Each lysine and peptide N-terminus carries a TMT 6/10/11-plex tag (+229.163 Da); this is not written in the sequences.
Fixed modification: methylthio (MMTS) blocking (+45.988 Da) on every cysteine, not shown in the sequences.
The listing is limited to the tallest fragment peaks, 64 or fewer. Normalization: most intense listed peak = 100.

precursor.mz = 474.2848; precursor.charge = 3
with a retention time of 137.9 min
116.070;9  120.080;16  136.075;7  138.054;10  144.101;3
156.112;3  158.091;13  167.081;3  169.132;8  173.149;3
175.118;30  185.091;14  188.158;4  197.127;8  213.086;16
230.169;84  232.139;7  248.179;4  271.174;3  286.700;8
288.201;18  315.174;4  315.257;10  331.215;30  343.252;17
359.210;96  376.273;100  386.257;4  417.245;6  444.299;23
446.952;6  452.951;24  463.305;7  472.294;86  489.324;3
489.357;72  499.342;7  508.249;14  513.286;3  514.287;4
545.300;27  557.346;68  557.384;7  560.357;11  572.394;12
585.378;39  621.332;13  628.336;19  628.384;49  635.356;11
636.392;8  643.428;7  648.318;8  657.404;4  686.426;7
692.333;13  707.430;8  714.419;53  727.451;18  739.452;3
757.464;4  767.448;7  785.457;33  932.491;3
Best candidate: EIIEAM[+15.9949]LK (leaning); ELIEAM[+15.9949]LK (doubtful)
Leucine and isoleucine cannot be told apart here.
Precursor neutral mass: 1419.833 Da
Ion assignments, assuming the first: 230.169 is tag ion | 331.215 is a1 | 359.210 is b1 | 376.273 is y1 | 444.299 is a2 | 452.951 is parent-CH4SO+++ | 472.294 is b2 | 489.357 is y2 | 557.384 is a3 | 572.394 is y3-CH4SO | 585.378 is b3 | 636.392 is y3 | 643.428 is y4-CH4SO | 686.426 is a4 | 707.430 is y4 | 714.419 is b4 | 757.464 is a5 | 767.448 is b5-H2O | 785.457 is b5 | 932.491 is b6

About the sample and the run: Species in the dataset: Mus musculus and Rattus norvegicus. The proteins underwent trypsin digestion. Acquired on Q Exactive HF.